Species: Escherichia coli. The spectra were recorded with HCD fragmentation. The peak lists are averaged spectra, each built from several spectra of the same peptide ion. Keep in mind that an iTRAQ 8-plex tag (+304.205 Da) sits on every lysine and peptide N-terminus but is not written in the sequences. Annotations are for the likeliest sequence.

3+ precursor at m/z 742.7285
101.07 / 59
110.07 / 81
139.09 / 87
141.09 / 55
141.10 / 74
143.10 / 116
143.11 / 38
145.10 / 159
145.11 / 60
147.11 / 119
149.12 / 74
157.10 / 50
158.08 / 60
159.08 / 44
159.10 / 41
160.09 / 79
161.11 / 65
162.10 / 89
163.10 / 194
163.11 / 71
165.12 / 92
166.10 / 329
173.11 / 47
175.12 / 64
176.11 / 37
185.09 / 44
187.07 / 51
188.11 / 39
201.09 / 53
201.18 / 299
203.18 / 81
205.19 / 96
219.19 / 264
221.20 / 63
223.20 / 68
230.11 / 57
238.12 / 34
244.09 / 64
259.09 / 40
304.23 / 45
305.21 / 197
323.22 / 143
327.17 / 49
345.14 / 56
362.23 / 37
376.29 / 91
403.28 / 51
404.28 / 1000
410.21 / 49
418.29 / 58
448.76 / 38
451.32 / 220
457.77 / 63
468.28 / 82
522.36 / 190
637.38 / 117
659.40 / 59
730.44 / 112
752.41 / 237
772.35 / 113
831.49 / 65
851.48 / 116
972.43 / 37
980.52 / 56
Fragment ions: y1 +K = 451.32, y2 +A = 522.36, y3 +D = 637.38, y4 +D = 752.41, y5 +V = 851.48, y6 +E = 980.52, b1 +V = 404.28, b4 +PTG = 659.40, b5 +A = 730.44, b6 +T = 831.49, a1 = 376.29, int(TGA) = 230.11, int(PTGA) = 327.17, int(TQD) = 345.14, imm. Q = 101.07, tag ion = 305.21
Possible sequences: {"VPTGATTQDAEVDDAK": "99%"}
PTMs: only the fixed ones | Calculated monoisotopic mass: 2225.1637 Da | Share of listed intensity explained: 40% | Bonds covered: 10 of 15 | Order taken from the database: P2-G4, T7-A10